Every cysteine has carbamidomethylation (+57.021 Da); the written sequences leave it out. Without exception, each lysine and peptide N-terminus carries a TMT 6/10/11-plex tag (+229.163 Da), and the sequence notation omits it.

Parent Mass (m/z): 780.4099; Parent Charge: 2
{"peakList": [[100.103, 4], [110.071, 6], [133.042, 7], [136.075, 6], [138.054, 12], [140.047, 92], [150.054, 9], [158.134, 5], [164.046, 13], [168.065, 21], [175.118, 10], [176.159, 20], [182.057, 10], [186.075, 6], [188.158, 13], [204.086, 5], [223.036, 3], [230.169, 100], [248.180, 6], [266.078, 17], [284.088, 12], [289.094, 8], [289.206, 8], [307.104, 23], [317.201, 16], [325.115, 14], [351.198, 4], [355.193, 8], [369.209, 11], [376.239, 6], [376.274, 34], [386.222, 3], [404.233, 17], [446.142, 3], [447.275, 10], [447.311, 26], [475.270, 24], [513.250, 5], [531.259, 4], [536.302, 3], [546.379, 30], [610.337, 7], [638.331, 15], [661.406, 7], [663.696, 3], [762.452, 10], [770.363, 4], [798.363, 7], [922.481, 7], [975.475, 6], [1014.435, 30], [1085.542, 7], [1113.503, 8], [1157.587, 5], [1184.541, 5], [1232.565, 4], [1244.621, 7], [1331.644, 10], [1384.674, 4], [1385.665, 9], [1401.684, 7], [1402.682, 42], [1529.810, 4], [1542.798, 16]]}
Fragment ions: 230.169 -> cleaved tag; 376.274 -> y1; 546.379 -> y3; 1014.435 -> b7; 447.311 -> y2; 475.270 -> b3; 404.233 -> b2; 317.201 -> b1; 638.331 -> b4; 447.275 -> a3; 762.452 -> y5; 1113.503 -> b8; 289.206 -> a1; 133.042 -> C(cam) immonium; 798.363 -> b5; 661.406 -> y4; 922.481 -> y6; 610.337 -> a4; 1085.542 -> y7; 376.239 -> a2; 136.075 -> Y immonium; 1184.541 -> b9; 770.363 -> a5; 386.222 -> b2-H2O
First choice: SSAYCTDVAK - 99%
Modified residues: only the fixed ones
Precursor error: -0.9 ppm
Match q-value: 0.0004
Source protein: 2-oxoglutarate dehydrogenase complex component E1 (NEMVEDRAFT_v1g189628, A7SGK7)
Location: 391-400
Measured neutral mass: 1558.805 Da
Order not fixed by the main ion series: none

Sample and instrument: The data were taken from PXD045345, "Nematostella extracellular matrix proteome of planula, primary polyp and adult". This one is from Nematostella vectensis. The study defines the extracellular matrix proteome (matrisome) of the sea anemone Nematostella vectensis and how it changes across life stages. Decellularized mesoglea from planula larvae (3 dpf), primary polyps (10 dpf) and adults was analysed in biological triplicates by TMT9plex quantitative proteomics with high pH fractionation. The sample: material: decellularized mesoglea (extracellular matrix). The digestion used trypsin. The mass spectrometer was Q Exactive.